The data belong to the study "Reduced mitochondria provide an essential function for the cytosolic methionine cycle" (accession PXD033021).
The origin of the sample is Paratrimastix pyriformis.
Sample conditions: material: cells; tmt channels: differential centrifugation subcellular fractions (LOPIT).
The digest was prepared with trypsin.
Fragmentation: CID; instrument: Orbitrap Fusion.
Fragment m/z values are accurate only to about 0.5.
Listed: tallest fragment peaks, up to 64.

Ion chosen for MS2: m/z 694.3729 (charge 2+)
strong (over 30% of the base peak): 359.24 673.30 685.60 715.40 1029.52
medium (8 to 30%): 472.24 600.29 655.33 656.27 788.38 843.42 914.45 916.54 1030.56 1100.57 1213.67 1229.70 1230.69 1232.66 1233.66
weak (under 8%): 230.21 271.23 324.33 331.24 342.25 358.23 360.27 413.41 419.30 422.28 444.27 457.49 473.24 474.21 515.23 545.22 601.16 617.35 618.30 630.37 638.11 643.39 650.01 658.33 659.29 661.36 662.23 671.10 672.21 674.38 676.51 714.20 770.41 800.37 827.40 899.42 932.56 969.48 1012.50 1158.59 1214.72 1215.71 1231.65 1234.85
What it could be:
* [TMT6plex]-Q[Deamidated]IQDQADALR - very low
* [TMT6plex]-QIQ[Deamidated]DQADALR - very low
Ions assigned, assuming the first: 271.23 [y2-NH3+], 331.24 [a1+], 342.25 [y3-NH3+], 359.24 [y3+ or b1+], 444.27 [a2+], 472.24 [b2+], 473.24 [b2+ M+1], 474.21 [y4+], 515.23 [y9++], 545.22 [y5+], 600.29 [b3+], 601.16 [b3+ M+1], 655.33 [y6-H2O+], 673.30 [y6+], 674.38 [y6+ M+1], 685.60 [prec-H2O++], 715.40 [b4+], 770.41 [y7-H2O+], 788.38 [y7+], 843.42 [b5+], 899.42 [y8-NH3+], 914.45 [b6+], 916.54 [y8+], 1029.52 [y9+], 1030.56 [y9+ M+1], 1100.57 [b8+], 1213.67 [b9+], 1214.72 [b9+ M+1]